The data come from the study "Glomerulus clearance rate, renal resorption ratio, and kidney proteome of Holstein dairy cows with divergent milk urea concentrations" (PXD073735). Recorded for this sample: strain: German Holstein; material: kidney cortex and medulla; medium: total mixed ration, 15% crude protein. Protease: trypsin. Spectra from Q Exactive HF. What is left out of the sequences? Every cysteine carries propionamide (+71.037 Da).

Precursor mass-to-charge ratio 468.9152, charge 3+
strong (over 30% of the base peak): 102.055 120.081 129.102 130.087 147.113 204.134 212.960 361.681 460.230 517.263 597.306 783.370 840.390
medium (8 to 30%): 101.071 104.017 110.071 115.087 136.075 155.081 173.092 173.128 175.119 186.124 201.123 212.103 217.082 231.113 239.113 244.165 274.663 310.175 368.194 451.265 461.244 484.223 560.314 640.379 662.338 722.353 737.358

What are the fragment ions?
y(1) +K at 147.11, y(2) +Y at 310.18, y(3) +C at 484.22, y(4) +L at 597.31, y(6) +GE at 783.37, y(7) +G at 840.39, b(2)^2+ +KK at 129.10, y(1)-NH3 at 130.09, b(4)-NH3 at 451.27, b(5)-NH3^2+ at 274.66, int. PG at 155.08, int. PN at 212.10, E immonium at 102.06, Y immonium at 136.08

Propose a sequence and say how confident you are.
#1 KKPNPGGELCYK, 0.99

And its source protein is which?
Tubulin tyrosine ligase like 12 (TTLL12, Q08E58), residues 100 to 111.

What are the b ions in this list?
b2.